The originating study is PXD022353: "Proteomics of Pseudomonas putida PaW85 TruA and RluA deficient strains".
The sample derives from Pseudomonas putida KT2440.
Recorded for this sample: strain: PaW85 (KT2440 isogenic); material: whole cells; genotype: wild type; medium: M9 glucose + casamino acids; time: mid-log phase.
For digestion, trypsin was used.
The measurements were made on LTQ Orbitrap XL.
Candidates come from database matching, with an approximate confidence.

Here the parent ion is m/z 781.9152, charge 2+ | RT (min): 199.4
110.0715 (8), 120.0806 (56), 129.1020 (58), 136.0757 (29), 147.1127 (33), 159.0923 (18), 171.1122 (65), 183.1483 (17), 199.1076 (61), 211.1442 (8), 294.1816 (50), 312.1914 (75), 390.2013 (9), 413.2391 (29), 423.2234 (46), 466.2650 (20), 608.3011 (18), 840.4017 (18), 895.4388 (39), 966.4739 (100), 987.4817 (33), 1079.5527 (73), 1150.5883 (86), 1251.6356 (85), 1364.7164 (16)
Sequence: TPLTALAC[Carbamidomethyl]QALFEK
Match confidence: high
Modified residues: carbamidomethylation on C8; Formula: C70H115N17O21S; Monoisotopic mass: 1561.8174 Da; Precursor mass error: -1.0 ppm; Intensity explained: 88%; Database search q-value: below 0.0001; Taxon: Pseudomonas putida; Order not fixed by the main ion series: T1-P2, C8-L11, F12-E13
Peak identities:
120.0806: immonium F
129.1020: y1-H2O
147.1127: y1
171.1122: a2
183.1483: int(PL-CO)
199.1076: b2
211.1442: int(PL)
294.1816: b3-H2O
312.1914: b3
390.2013: int(LFE)
413.2391: b4
423.2234: y3
466.2650: b5-H2O
895.4388: y7
966.4739: y8
1079.5527: y9
1150.5883: y10
1251.6356: y11
1364.7164: y12